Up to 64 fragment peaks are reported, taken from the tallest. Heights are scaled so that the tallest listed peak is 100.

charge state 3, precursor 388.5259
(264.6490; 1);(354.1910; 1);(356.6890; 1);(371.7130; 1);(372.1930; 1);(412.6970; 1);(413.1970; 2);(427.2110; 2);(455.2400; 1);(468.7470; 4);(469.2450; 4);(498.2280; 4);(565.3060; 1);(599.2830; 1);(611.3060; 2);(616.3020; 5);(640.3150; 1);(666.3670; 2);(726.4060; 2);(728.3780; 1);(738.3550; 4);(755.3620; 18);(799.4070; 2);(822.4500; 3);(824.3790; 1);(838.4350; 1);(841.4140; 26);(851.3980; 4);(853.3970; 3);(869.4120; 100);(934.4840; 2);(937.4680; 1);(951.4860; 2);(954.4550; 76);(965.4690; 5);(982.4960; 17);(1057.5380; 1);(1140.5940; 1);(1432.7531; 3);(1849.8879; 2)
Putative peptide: DPERTRQVY
Conf.: 90%
Chemical formula: C49H78N16O17; Monoisotopic mass: 1162.5731 Da; Error: -14.8 ppm; Share of listed intensity explained: 19%; Bonds covered: 6 of 8; Observed mass: 1162.556 Da; Order not shown by the fragments: D1-P2, Q7-V8
Identified fragments: b4 498.2280, y4 565.3060, b5 599.2830, y5 666.3670, b6-NH3 738.3550, b6 755.3620, y6 822.4500, y7-NH3 934.4840, y7 951.4860, b8-NH3 965.4690, b8 982.4960

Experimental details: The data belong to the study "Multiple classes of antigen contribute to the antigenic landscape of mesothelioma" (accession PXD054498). The origin of the sample is Homo sapiens. Sample details: material: pleural effusion cells; clinical group: epithelioid malignant pleural mesothelioma; extract: HLA class I peptides (W6/32 immunoprecipitation). The peptides were analyzed without enzymatic digestion. The spectra were recorded on Bruker Daltonics timsTOF series.